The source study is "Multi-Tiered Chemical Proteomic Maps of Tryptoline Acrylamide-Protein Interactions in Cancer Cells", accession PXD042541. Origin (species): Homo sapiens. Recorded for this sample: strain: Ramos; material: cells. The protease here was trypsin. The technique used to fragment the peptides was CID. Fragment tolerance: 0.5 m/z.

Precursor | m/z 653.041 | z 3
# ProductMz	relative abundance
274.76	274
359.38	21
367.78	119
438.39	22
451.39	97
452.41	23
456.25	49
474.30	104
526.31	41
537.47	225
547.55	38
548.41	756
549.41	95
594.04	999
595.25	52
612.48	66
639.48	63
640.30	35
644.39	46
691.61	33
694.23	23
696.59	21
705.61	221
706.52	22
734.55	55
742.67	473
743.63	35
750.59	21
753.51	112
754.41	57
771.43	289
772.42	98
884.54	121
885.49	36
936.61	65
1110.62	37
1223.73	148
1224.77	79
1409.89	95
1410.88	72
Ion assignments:
451.39,y1
548.41,y2
274.76,y2++
734.55,y3
367.78,y3++
537.47,y6++
594.04,y7++
694.23,y9++
742.67,y10++
474.30,b5
771.43,b8
884.54,b9
1110.62,b11
1223.73,b12
612.48,b12++
1409.89,b13
705.61,b13++
456.25,b5-H2O
696.59,b13-H2O++
753.51,b8-H2O or b14++
452.41,y1 13C
549.41,y2 13C
772.42,b8 13C
885.49,b9 13C
1224.77,b12 13C
1410.88,b13 13C
Candidate peptides:
1) SGSELPSILPEIWPK[TMTpro] | 0.99
Modified residues: a TMTpro tag on K15
Formula: C85[13C]7H146N18[15N]2O26
Monoisotopic mass: 1956.0893 Da
Explained intensity: 89%
Backbone bonds with an ion: 8 of 14
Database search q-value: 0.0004
Source protein: Sororin (CDCA5, Q96FF9)
Position in protein: 33-47
Order not fixed by the main ion series: S1-L5, S7-I8, P10-E11